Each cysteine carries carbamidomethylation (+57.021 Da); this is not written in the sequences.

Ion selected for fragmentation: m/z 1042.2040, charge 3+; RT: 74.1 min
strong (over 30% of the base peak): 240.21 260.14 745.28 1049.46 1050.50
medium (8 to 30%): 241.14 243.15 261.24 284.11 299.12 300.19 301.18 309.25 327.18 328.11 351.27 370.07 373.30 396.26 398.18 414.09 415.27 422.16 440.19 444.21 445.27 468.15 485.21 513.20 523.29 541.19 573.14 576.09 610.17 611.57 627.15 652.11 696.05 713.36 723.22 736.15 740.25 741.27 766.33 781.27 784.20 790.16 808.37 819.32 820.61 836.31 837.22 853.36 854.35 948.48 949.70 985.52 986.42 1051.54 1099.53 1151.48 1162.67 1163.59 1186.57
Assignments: 260.14 y2 +LK | 373.30 y3 +I | 444.21 y4 +A | 573.14 y5 +E | 819.32 y7 +M[Oxidation]V | 948.48 y8 +E | 1049.46 y9 +T | 1162.67 y10 +L | 745.28 y14 2+ | 414.09 b5 | 513.20 b6 +V | 627.15 b7 +N | 740.25 b8 +L | 853.36 b9 +L | 610.17 b7-NH3 | 836.31 b9-NH3 | 1151.48 b13-NH3 | 485.21 a6
Peptide matches:
1. GGGEIVNLLGNGSAYYAPAASLTEM[Oxidation]VEAILK (99%)
Molecular formula: C138H222N34O46S
Monoisotopic mass: 3123.5798 Da
Precursor mass error: +3.3 ppm
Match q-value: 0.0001
Source protein: Malate dehydrogenase (mdh, P49814)
Species: Bacillus subtilis
Neutral mass: 3123.590 Da
Order not fixed by the main ion series: G1-I5, G10-A17, P18-S21, M25-V26, L30-K31

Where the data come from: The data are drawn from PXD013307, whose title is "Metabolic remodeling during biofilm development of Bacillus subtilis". The sample material stems from Bacillus subtilis subsp. subtilis NCIB 3610 = ATCC 6051 = DSM 10. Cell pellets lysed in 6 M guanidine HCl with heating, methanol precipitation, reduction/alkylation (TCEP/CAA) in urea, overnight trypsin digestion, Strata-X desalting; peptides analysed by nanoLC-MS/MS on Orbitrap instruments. The proteins were cleaved with trypsin. Peptides were fragmented with HCD. Fragments were measured at unit resolution, so match them within 0.5 m/z.